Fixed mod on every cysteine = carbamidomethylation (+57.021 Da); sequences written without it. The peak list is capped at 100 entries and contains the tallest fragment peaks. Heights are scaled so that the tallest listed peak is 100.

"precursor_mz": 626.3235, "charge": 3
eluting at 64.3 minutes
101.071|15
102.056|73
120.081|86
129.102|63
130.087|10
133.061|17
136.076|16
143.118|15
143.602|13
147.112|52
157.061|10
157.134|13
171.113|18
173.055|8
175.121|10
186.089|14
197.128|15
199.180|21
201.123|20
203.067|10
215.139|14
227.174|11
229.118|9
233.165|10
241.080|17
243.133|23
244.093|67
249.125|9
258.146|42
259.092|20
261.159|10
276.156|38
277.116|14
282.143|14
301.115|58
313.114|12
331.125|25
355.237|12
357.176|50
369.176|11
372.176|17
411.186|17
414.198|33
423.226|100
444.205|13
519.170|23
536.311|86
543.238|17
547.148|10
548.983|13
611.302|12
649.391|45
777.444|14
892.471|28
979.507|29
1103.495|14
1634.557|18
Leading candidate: IDQGLEELSDGAIIFEK (99%)
Modifications: none
Elemental formula: C83H133N19O30
Calculated monoisotopic mass: 1875.9466 Da
Precursor mass error: +1.1 ppm
Share of listed intensity explained: 81%
Bonds covered: 11 of 16
Source protein: Filament protein A (cfpA, S6A2D1)
Protein positions: 166-182
Observed mass: 1875.949 Da
Residues the ladder does not order: I1-D2, L5-L8, G11-A12
Assigned peaks:
147.112: y(1)
276.156: y(2)
423.226: y(3)
536.311: y(4)
649.391: y(5)
777.444: y(7)
892.471: y(8)
979.507: y(9)
229.118: b(2)
357.176: b(3)
414.198: b(4)
129.102: y(1)-H2O
130.087: y(1)-NH3
258.146: y(2)-H2O
201.123: a(2)
143.118: int. GL-CO
171.113: int. GL
173.055: int. DG
186.089: int. QG
199.180: int. II-CO
203.067: int. SD
215.139: int. LE-CO
227.174: int. II
233.165: int. IF-CO
241.080: int. EE-H2O
243.133: int. LE
244.093: int. DQ
249.125: int. FE-CO
259.092: int. EE
261.159: int. IF
277.116: int. FE
301.115: int. DQG
331.125: int. SDGA
372.176: int. LEE
101.071: imm. Q
102.056: imm. E
120.081: imm. F

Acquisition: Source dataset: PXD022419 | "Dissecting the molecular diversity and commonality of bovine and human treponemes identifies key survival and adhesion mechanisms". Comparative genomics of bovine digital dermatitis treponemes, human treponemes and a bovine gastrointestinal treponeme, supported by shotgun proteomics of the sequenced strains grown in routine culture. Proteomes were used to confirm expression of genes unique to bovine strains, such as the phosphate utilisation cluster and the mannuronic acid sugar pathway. The sample: organism: Treponema pedis; material: cell pellet. Cleavage enzyme: trypsin. Spectra were acquired on Q Exactive.